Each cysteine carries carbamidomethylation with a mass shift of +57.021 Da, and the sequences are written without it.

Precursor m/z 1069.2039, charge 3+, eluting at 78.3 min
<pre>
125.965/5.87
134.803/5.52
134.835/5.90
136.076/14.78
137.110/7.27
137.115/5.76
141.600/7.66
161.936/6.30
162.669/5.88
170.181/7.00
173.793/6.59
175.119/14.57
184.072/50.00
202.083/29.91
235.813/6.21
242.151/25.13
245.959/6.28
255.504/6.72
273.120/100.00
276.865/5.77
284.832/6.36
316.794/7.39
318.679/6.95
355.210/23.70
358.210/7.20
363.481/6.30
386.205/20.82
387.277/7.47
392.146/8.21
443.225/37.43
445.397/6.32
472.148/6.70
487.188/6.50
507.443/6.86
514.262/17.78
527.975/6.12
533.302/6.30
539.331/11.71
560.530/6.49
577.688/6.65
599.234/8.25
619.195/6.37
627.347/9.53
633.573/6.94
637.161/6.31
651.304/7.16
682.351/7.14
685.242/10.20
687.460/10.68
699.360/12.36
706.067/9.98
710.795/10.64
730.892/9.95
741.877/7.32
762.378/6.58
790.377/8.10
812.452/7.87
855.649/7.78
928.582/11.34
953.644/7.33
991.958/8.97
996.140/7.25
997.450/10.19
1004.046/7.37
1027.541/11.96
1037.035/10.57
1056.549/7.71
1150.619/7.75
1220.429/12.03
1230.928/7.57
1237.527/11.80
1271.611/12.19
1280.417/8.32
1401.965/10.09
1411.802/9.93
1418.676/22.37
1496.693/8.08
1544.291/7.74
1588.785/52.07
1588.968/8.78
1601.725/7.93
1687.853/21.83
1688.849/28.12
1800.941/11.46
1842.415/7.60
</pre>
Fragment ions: 355.21 -> y3, 539.33 -> y5, 699.36 -> y6, 812.45 -> y7, 1027.54 -> y9, 1271.61 -> y11, 1418.68 -> y12, 1588.79 -> y14, 1687.85 -> y15, 1800.94 -> y16, 202.08 -> b2, 273.12 -> b3, 386.21 -> b4, 443.23 -> b5, 514.26 -> b6, 627.35 -> b7, 184.07 -> b2-H2O, 358.21 -> a4, 242.15 -> LQ internal, 392.15 -> FED internal, 136.08 -> imm Y, 1688.85 -> y15 13C
Plausible peptides:
* [+43.0058]-SAAIGALQEASEAYLVGLFEDTNLCAIHAK, 99%
Modifications: carbamylation on the N-terminus
Molecular formula: C140H221N37O47S
Mass error: +4.3 ppm
Explained intensity: 52%
Bonds covered: 16 of 29
Protein match: Histone H3.3 (H3-3A, P84243)
Neutral mass: 3204.590 Da
Stretches of unproven order: S1-A2, Q8-Y14, G17-L18, E20-D21, T22-N23, A26-I27, H28-K30

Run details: The sample was prepared from Homo sapiens. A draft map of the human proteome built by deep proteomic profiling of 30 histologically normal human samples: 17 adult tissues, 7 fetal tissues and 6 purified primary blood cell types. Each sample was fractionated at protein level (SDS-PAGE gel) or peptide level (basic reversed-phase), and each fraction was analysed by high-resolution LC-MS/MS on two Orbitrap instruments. Note that fragmentation was by HCD.